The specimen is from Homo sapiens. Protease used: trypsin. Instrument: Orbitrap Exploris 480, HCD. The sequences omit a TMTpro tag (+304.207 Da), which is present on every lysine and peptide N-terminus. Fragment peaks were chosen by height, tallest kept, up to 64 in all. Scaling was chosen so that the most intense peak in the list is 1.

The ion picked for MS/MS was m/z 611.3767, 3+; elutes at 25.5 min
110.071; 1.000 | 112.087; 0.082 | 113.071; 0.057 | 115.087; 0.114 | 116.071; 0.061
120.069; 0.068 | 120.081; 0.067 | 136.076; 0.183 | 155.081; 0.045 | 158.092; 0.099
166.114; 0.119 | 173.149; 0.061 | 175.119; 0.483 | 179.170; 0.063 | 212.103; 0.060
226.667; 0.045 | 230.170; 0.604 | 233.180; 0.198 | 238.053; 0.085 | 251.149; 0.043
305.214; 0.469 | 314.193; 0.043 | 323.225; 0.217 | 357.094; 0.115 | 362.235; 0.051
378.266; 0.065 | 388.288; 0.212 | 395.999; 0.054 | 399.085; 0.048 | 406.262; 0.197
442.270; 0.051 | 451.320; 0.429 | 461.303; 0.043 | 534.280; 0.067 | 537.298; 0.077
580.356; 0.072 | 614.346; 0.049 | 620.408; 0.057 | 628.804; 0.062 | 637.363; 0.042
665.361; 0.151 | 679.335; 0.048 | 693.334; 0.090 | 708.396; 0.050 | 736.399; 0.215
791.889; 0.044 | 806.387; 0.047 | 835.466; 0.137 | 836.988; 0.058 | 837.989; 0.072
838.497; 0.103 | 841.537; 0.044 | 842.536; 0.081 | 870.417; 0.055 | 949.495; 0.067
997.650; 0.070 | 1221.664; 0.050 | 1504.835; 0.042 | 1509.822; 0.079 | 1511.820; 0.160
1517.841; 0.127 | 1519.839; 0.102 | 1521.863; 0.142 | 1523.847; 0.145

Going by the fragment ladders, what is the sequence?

The precursor has m/z 611.3767 and charge 3+, which gives a neutral mass of 1831.108 Da.

b-ion ladder, read starting at the N-terminus, from a single proton (1.007):
b1 406.262: +405.255 = T with the terminal +304.21
b2 537.298: +131.036 = M
b3 665.361: +128.063 = Q
b4 736.399: +71.038 = A
b5 835.466: +99.067 = V
From the last b ion to the whole peptide (MH+, less water): 978.64 = a gap, left open

The steps fix TMQAV[978.64], where a mass stands for residues that they leave open.

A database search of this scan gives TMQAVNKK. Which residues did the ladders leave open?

The gap of 978.64 is NK[TMTpro]K[TMTpro], calculated 978.647.
Peptide mass: 1831.117 Da (calculated).

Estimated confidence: very strong, 99%
Interpreted peaks: intact tag (305.214) | a1 (378.266) | b1 (406.262) | y1 (451.320) | b2 (537.298) | a3 (637.363) | b3 (665.361) | b4 (736.399) | b5 (835.466)